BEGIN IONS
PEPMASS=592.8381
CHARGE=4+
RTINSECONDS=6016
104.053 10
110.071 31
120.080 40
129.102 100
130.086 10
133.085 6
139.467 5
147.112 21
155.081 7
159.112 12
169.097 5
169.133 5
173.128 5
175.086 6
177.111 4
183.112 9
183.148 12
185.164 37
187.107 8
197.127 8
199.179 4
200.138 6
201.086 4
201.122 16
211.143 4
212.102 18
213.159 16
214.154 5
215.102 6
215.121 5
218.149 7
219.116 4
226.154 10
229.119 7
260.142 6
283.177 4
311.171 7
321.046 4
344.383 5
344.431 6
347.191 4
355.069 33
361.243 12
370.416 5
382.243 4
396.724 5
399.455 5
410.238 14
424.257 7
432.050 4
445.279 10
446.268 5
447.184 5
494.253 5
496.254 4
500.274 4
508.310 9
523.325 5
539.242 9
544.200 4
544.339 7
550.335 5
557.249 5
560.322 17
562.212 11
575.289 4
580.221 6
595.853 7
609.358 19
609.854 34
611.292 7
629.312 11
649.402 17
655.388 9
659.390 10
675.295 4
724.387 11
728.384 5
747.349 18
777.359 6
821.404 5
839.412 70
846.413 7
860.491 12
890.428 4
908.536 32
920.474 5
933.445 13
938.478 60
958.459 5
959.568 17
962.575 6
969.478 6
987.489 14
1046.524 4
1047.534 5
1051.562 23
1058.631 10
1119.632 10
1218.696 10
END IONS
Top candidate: MKPKPVQVPGGVVLVDDTFTIK (0.99)
Formula: C109H182N26O30S
Share of listed intensity explained: 51%
Bond coverage: 12 of 21
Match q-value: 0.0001
From protein: DNA polymerase (2, P03680)
Fragment matches:
129.102  y1-H2O
839.412  y7
938.478  y8
120.080  immonium F
609.854  b12^2+
908.536  b8
1051.562  y9
147.112  y1
609.358  y5
212.102  int PGG
649.402  int PKPVQV
560.322  b11^2+
410.238  int PGGVV
361.243  y3
724.387  y6
104.053  immonium M
659.390  b13^2+
1119.632  b11
1218.696  b12
130.086  y1-NH3
508.310  y4
311.171  int VPGG
424.257  int PVQV
260.142  b2
821.404  y7-H2O
550.335  int PKPVQ
920.474  y8-H2O
523.325  int PGGVVL
396.724  b7-NH3^2+

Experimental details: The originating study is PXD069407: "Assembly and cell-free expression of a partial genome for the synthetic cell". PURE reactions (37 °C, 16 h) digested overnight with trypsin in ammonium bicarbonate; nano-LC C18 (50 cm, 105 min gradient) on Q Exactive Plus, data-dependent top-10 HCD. Experimental condition: material: cell-free expression reaction (PURE system); time: 16 h at 37 °C; extract: tryptic digest. enzyme=trypsin.